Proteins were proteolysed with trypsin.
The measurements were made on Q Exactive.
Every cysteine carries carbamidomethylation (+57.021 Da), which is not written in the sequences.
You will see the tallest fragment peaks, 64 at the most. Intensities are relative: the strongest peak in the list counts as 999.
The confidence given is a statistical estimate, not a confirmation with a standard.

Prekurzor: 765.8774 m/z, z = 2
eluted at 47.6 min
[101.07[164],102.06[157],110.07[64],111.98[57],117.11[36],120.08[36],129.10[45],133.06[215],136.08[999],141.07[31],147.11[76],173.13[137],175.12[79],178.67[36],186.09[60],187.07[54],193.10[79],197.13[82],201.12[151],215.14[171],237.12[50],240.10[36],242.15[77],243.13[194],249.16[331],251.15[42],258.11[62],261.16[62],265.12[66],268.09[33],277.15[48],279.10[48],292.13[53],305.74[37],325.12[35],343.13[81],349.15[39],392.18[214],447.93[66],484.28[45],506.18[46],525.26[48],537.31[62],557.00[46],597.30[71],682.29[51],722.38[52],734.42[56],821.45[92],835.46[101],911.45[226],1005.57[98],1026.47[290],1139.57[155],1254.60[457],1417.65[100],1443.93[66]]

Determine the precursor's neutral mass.
Mass (neutral) 1529.740 Da, computed as (m/z − 1.00728) × 2.

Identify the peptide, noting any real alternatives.
IYDLDSNLYTASR, 99%

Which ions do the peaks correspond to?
[(136.08, "imm. Y"), (175.12, "y1"), (249.16, "a2"), (277.15, "b2"), (279.10, "YD internal"), (392.18, "b3"), (597.30, "y5"), (911.45, "y8"), (1026.47, "y9"), (1139.57, "y10"), (1254.60, "y11"), (1417.65, "y12")]

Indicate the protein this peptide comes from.
Iron compound ABC transporter periplasmic iron compound-binding protein (TPE_0067, S5ZRD8, Treponema pedis), residues 273 to 285.

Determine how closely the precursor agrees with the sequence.
The expected m/z is 765.8754, making the error +2.7 ppm.

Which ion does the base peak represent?
Identity of m/z 136.08: imm. Y - the immonium ion of tyrosine.